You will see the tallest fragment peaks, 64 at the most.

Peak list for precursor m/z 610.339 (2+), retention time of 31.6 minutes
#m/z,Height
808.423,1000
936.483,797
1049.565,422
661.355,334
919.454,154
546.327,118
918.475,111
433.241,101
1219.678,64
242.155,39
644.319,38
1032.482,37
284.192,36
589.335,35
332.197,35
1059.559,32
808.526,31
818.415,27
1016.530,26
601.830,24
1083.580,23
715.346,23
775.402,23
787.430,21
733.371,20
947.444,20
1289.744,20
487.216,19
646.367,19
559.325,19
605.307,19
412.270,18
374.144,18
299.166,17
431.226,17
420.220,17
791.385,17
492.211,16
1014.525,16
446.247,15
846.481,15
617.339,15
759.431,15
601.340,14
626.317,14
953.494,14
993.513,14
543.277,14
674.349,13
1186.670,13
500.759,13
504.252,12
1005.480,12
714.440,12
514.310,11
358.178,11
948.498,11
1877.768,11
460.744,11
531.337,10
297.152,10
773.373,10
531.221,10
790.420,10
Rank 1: GIIQFDITGAGK
How sure: 0.99
Alternative assignments: none in contention
Mods: none; Chemical formula: C55H90N14O17; Theoretical neutral mass: 1218.6608 Da; Matched intensity: 81%; Bonds covered: 8 of 11; Order not fixed by the main ion series: G1-I2, G9-A10, G11-K12
Interpreted peaks: {"332.197": "y4", "433.241": "y5", "546.327": "y6", "661.355": "y7", "808.423": "y8", "936.483": "y9", "1049.565": "y10", "284.192": "b3", "559.325": "b5", "674.349": "b6", "787.430": "b7", "1016.530": "b10", "644.319": "y7-NH3", "790.420": "y8-H2O", "791.385": "y8-NH3", "918.475": "y9-H2O", "919.454": "y9-NH3", "601.340": "precursor-H2O++", "601.830": "precursor-NH3++", "1219.678": "precursor"}

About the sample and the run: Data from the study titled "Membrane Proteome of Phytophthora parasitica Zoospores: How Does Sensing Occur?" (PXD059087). The sample comes from Phytophthora nicotianae. The sample: material: zoospore flagella membrane fraction; time: zoospore stage; medium: V8 liquid medium, then 2% water agar for 7 days, zoospores released in water; extract: membrane-enriched (Mem-PER), SDS-PAGE gel band in-gel tryptic digest. Proteins were proteolysed with trypsin. Data were collected on timsTOF Pro.